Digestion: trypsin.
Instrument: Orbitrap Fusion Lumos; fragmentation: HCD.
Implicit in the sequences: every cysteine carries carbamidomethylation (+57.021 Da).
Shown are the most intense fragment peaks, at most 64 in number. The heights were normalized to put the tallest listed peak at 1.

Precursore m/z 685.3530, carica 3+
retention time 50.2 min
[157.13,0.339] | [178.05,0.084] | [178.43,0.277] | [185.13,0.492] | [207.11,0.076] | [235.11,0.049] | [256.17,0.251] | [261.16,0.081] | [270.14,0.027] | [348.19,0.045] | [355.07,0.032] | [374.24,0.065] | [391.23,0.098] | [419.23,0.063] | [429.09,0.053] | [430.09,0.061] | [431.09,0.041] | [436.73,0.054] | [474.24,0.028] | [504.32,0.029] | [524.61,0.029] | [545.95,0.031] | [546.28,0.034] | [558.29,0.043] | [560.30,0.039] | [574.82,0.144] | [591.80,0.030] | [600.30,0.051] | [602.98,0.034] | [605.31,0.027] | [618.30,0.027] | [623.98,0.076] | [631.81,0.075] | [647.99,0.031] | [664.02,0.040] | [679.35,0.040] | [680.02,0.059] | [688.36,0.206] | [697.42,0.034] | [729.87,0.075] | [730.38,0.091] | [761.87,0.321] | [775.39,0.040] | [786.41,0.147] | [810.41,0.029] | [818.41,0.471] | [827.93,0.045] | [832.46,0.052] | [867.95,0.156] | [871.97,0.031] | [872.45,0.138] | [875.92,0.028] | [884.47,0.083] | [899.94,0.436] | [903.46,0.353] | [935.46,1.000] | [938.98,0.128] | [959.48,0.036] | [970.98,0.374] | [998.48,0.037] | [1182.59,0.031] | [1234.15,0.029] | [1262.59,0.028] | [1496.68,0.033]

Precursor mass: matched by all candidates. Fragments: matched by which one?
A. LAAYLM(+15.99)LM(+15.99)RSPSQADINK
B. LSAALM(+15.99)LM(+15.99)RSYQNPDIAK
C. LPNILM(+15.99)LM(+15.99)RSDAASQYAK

Option: A; peptide: LAAYLM(+15.99)LM(+15.99)RSPSQADINK.

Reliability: very strong, 99%
Assigned peaks:
935.46 → y(16)²⁺
185.13 → b(2)
818.41 → y(14)²⁺
899.94 → y(15)²⁺
970.98 → y(17)²⁺
903.46 → y(16)-CH4SO²⁺
157.13 → a(2)
761.87 → y(13)²⁺
256.17 → b(3)
688.36 → y(6)
867.95 → y(15)-CH4SO²⁺
786.41 → y(14)-CH4SO²⁺
872.45 → y(8)
938.98 → y(17)-CH4SO²⁺
391.23 → a(4)
730.38 → y(13)-CH4SO²⁺ iso1
261.16 → y(2)
207.11 → internal AY-CO
623.98 → y(16)³⁺
729.87 → y(13)-CH4SO²⁺
631.81 → y(11)²⁺
374.24 → y(3)
419.23 → b(4)
436.73 → y(8)²⁺
600.30 → y(15)³⁺
235.11 → internal AY
348.19 → internal AYL
558.29 → y(10)²⁺
664.02 → precursor-CH4SO³⁺
679.35 → b(6)
775.39 → y(7)
560.30 → y(5)
959.48 → y(9)
1182.59 → b(10)
591.80 → b(10)²⁺